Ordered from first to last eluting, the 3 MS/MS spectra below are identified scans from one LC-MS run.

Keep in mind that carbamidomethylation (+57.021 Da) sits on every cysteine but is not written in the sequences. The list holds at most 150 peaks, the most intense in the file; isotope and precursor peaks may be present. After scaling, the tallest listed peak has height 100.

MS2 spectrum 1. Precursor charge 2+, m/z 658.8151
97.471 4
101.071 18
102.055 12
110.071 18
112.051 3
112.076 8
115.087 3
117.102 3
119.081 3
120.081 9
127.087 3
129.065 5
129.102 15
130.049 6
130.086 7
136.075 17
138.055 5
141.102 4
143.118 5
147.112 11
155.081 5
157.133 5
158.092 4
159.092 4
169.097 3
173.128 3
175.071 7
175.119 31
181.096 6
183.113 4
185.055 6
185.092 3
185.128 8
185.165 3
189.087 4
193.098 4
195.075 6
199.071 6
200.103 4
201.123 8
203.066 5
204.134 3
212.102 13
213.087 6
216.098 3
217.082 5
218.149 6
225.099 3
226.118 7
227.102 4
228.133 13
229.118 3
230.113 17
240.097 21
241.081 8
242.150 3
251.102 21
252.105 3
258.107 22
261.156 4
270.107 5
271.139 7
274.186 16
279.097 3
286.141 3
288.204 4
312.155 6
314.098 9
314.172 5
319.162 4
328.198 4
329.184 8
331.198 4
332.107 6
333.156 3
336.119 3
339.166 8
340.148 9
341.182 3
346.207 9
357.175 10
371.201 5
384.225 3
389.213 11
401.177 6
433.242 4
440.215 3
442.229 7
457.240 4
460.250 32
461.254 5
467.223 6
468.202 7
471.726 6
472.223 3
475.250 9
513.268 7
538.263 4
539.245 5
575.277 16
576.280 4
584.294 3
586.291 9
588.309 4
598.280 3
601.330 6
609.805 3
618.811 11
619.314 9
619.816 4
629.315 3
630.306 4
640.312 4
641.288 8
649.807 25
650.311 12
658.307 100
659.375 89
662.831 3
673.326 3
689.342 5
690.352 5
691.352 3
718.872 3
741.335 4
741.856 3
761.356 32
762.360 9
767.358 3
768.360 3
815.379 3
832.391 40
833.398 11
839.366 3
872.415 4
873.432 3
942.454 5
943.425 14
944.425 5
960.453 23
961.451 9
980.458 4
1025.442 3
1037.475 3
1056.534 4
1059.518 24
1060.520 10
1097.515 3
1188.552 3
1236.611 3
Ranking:
1. QEVQAWDGEVR	very high
Molecular formula: C56H85N17O20
Share of listed intensity explained: 41%
Backbone bonds with an ion: 9 of 10
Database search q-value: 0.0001
Fragment matches: y7 at 832.39; y4 at 460.25; y6 at 761.36; y1 at 175.12; p-H2O^2+ at 649.81; y9 at 1059.52; y8 at 960.45; b2 at 258.11; b2-H2O at 240.10; a1 at 101.07; a2 at 230.11; y2 at 274.19; y5 at 575.28; y8-NH3 at 943.43; int. VQ at 228.13; immonium E at 102.06; p-H2O^2+ isotope at 650.31; y7 isotope at 833.40; b3 at 357.18; y9 isotope at 1060.52; y8 isotope at 961.45; b3-NH3 at 340.15; y6 isotope at 762.36; b3-H2O at 339.17; b2-NH3 at 241.08; int. EV-CO at 201.12; a3 at 329.18; y8-H2O^2+ at 471.73; b4-H2O at 467.22; b5-NH3 at 539.25; y4 isotope at 461.25; y8-NH3 isotope at 944.43; immonium W at 159.09; b5-H2O at 538.26; int. QA at 200.10; y5 isotope at 576.28; y1-NH3 at 158.09; int. EV at 229.12; int. GEV at 286.14; y10 at 1188.55; b7-H2O at 839.37; y8-H2O^2+ isotope at 472.22

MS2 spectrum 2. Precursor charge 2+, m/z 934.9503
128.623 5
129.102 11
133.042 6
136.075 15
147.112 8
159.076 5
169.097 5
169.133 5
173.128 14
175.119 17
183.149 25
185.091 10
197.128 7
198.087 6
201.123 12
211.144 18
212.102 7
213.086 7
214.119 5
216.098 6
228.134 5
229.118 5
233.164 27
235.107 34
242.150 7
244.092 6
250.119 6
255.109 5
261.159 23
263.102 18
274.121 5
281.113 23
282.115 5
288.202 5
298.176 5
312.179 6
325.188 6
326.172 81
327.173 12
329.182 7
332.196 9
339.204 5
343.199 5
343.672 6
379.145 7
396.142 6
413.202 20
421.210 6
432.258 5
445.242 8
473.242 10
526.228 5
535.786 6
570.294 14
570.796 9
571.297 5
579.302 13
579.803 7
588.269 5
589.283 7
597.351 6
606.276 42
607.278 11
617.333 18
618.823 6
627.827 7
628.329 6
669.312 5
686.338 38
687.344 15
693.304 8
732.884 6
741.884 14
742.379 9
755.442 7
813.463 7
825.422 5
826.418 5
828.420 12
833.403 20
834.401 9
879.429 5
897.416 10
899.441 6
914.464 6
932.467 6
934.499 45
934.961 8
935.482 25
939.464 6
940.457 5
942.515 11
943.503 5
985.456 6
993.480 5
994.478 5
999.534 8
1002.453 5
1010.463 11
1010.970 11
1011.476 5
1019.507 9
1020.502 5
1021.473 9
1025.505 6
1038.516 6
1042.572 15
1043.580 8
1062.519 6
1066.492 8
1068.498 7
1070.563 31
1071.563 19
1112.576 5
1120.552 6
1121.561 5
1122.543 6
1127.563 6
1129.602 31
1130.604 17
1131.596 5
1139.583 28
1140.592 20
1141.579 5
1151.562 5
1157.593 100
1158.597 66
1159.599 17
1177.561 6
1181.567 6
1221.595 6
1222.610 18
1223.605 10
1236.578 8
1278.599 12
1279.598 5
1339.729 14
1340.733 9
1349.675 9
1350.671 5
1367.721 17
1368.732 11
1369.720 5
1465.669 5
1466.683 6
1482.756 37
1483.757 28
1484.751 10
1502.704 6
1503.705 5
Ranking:
1. ACFLVTDYAPSPDGSIR	high
Molecular formula: C82H125N21O27S
Share of listed intensity explained: 6%
Backbone bonds with an ion: 9 of 16
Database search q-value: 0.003
Fragment matches: y1 at 175.12; immonium Y at 136.08; y12 at 1278.60; y8 at 828.42; y11^2+ at 589.28; b3 at 379.15; y10 at 1062.52; y9 at 899.44; y11 at 1177.56; immonium C(cam) at 133.04; y4 at 432.26; y12 isotope at 1279.60; y2 at 288.20

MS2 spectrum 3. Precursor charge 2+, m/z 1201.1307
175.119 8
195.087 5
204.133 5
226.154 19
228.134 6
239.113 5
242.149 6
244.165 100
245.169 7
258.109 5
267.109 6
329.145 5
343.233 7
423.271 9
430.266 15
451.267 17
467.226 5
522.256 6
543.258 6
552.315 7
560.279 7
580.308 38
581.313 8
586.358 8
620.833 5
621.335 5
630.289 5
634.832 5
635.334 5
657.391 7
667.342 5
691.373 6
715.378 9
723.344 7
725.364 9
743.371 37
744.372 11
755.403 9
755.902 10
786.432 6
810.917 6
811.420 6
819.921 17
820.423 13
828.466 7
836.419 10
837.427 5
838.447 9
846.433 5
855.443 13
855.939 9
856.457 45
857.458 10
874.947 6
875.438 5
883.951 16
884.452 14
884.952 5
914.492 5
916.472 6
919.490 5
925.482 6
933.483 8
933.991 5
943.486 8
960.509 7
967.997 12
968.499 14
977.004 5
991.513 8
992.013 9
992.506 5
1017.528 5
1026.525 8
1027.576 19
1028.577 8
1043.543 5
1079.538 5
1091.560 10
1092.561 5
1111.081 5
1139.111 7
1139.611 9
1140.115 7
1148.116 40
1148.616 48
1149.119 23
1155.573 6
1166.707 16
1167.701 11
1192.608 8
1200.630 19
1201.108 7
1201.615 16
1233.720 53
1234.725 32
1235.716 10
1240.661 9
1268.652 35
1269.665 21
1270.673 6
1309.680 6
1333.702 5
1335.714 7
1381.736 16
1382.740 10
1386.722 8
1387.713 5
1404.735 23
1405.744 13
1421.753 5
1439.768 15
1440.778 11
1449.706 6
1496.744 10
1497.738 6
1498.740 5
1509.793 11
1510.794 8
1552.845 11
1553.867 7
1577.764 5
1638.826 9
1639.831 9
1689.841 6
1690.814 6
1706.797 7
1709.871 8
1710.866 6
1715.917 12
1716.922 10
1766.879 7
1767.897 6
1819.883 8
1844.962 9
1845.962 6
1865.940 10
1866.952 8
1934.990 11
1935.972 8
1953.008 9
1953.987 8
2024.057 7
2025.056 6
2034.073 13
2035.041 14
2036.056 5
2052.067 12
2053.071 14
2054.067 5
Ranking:
1. LLQNILEQEQEQVLYSSPNR	high
Molecular formula: C104H169N29O36
Share of listed intensity explained: 7%
Backbone bonds with an ion: 9 of 19
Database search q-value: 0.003
Fragment matches: b4-H2O at 451.27; y7 at 836.42; y12^2+ at 725.36; y15 at 1819.88; y1 at 175.12; y10 at 1192.61; y14 at 1706.80; y5 at 560.28; y6 at 723.34; y5-NH3 at 543.26; y12 at 1449.71; y13 at 1577.76; y7 isotope at 837.43; y18-NH3^2+ at 1079.54

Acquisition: Sample source (organism): Mus musculus. Sample conditions: genotype: wild type. Digestion protease: trypsin. Instrument: Q Exactive Plus, HCD.